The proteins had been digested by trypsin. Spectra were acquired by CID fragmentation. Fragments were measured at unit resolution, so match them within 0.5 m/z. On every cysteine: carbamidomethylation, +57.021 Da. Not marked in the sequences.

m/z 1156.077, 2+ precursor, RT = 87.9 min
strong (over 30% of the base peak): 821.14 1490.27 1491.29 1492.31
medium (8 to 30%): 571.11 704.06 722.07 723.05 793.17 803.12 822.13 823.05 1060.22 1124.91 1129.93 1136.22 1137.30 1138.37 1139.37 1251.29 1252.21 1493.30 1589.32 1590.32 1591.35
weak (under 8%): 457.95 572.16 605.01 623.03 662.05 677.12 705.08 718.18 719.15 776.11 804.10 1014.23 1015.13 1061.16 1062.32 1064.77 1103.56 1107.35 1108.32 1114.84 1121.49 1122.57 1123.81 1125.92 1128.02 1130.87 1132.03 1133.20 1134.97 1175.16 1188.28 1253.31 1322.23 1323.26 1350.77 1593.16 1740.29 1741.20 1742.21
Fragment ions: [(571.11, "y5+"), (718.18, "y6+"), (1136.22, "y10+"), (1251.29, "y11+"), (1490.27, "y14+"), (623.03, "b6+"), (722.07, "b7+"), (821.14, "b8+"), (1060.22, "b11+"), (1175.16, "b12+"), (457.95, "b5-H2O+"), (605.01, "b6-H2O+"), (704.06, "b7-H2O+"), (803.12, "b8-H2O+"), (793.17, "a8+"), (705.08, "b7-H2O+ isotope"), (723.05, "b7+ isotope"), (804.10, "b8-H2O+ isotope"), (822.13, "b8+ isotope"), (1061.16, "b11+ isotope"), (1137.30, "y10+ isotope"), (1252.21, "y11+ isotope")]
Top hit: SGAMEFVVPAADPSSFFPISVR (90%)
PTMs: none
Monoisotopic mass: 2310.1355 Da
Bond coverage: 7 of 21
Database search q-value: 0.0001
Measured neutral mass: 2310.139 Da